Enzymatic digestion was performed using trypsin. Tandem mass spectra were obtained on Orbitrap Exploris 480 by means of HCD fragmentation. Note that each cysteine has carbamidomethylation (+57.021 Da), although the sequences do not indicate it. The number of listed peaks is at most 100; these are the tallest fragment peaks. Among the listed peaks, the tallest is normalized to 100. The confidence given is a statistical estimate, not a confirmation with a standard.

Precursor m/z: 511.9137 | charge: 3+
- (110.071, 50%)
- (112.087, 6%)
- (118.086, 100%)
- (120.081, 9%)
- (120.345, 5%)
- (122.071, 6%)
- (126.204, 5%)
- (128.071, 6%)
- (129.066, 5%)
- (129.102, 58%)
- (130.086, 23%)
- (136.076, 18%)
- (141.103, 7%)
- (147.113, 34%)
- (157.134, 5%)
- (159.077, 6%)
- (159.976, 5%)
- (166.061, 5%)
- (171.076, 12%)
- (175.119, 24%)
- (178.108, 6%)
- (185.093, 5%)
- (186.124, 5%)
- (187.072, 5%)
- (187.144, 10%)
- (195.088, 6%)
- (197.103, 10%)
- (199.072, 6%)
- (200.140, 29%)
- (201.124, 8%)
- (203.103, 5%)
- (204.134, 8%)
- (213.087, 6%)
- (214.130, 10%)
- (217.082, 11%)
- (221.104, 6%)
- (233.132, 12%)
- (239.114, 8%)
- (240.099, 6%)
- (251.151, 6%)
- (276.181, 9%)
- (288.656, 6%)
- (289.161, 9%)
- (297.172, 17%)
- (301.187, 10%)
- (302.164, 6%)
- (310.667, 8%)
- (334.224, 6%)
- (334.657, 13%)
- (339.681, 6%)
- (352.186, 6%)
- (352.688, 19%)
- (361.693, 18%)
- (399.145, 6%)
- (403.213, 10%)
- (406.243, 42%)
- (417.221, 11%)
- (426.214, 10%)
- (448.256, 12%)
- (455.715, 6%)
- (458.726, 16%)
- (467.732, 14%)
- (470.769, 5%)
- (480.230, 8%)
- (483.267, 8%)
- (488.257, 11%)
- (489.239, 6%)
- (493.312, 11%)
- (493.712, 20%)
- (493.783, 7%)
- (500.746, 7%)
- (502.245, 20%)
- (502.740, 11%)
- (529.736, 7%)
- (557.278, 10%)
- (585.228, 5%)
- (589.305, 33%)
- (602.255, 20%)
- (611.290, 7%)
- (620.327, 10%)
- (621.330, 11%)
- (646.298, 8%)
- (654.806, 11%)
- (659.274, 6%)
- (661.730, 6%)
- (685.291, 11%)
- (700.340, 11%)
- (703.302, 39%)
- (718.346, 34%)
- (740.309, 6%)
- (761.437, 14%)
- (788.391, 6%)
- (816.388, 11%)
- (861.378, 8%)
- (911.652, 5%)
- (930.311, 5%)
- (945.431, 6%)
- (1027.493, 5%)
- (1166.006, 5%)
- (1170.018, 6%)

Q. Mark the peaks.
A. 175.119 = y1+, 289.161 = y2+, 417.221 = y3+, 488.257 = y4+, 589.305 = y5+, 718.346 = y6+, 602.255 = b5+, 703.302 = b6+, 816.388 = b7+, 945.431 = b8+, 700.340 = y6-H2O+, 585.228 = b5-NH3+, 685.291 = b6-H2O+, 788.391 = a7+, 112.087 = immonium R-NH3

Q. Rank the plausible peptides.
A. QRSDDTLETAQNR (0.99)